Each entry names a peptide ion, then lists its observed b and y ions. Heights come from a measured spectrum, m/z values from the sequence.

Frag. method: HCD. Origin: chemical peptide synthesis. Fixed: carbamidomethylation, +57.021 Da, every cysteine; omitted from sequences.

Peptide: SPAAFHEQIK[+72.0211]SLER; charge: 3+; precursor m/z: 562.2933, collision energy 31
175.119	91	y1
185.092	68	b2
252.642	4	y4 2+
256.129	17	b3
304.162	6	y2
327.166	17	b4
352.701	4	y5 2+
409.243	14	y6 2+
417.246	20	y3
434.701	5	b8 2+
474.235	7	b5
504.278	66	y4
591.301	9	b10 2+
606.323	56	y9 2+
611.294	3	b6
679.857	22	y10 2+
691.359	4	b12 2+
704.394	40	y5
715.375	39	y11 2+
740.336	14	b7
750.894	100	y12 2+
799.420	13	y13 2+
817.478	31	y6
868.395	9	b8
945.536	20	y7
981.479	5	b9
1074.579	31	y8
1211.638	3	y9

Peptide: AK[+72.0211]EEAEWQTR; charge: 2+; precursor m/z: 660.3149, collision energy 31
175.119	61	y1
272.160	100	b2
301.145	5	b5 2+
404.225	13	y3
460.217	2	y7 2+
590.305	19	y4
601.283	7	b5
624.796	43	y9 2+
719.347	18	y5
730.325	22	b6
790.384	29	y6
916.405	2	b7
919.427	21	y7
1044.463	2	b8
1048.469	75	y8

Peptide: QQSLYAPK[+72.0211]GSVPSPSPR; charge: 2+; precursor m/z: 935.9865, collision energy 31
175.119	13	y1
257.124	12	b2
272.172	3	y2
344.156	6	b3
359.204	1	y3
442.235	7	y9 2+
456.257	2	y4
457.241	6	b4
590.820	9	y11 2+
620.304	1	b5
626.338	5	y12 2+
640.341	29	y6
764.412	1	y14 2+
788.394	1	b7
807.928	3	y15 2+
826.442	2	y8
883.463	8	y9
1083.579	1	y10
1180.632	100	y11
1251.669	27	y12
1414.733	24	y13
1415.717	12	b13
1527.817	4	y14
1614.849	5	y15

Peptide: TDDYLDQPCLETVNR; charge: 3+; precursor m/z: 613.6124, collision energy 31
175.119	78	y1
289.162	13	y2
332.109	37	b3
388.230	27	y3
446.221	19	y7 2+
489.278	22	y4
494.748	12	y8 2+
495.172	33	b4
608.256	52	b5
618.321	100	y5
723.283	2	b6
731.405	44	y6
754.364	2	y12 2+
851.342	17	b7
891.435	6	y7
988.488	26	y8
1108.425	2	b9

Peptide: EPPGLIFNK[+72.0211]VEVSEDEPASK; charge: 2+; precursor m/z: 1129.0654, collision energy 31
147.113	12	y1
227.103	20	b2
234.145	25	y2
305.182	11	y3
324.155	3	b3
402.235	100	y4
494.261	6	b5
531.277	25	y5
607.345	21	b6
646.304	14	y6
695.341	4	y12 2+
698.380	1	b12 2+
754.413	22	b7
775.347	14	y7
806.417	11	b14 2+
862.379	71	y8
882.439	9	y15 2+
961.447	21	y9
1016.018	26	y18 2+
1056.013	2	b19 2+
1064.544	46	y19 2+
1090.490	44	y10
1167.641	4	b10
1189.558	29	y11
1389.674	15	y12
1395.752	7	b12
1503.717	19	y13
1611.826	1	b14
1650.786	29	y14